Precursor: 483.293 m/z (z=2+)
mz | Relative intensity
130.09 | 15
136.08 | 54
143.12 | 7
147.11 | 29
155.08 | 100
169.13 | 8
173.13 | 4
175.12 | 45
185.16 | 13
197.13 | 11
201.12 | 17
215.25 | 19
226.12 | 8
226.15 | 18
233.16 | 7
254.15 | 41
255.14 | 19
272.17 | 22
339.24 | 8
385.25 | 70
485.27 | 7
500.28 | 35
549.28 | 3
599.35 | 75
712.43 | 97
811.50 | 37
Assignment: GPVLVQ[Deamidated]VPR (0.98)
PTMs: deamidation on Q6
Elemental formula: C44H76N12O12
Theoretical neutral mass: 964.5706 Da
Fragment matches:
b2: 155.08
PV-CO internal: 169.13
y1: 175.12
PV internal: 197.13
a3: 226.15
b3: 254.15
y2-NH3: 255.14
y2: 272.17
y4: 500.28
y5: 599.35
y6: 712.43
y7: 811.50

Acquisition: The sample: organism: Homo sapiens (ancient); material: dental calculus; extract: demineralized, SP3 protein extraction. Protease: trypsin. Instrument for these spectra: Q Exactive.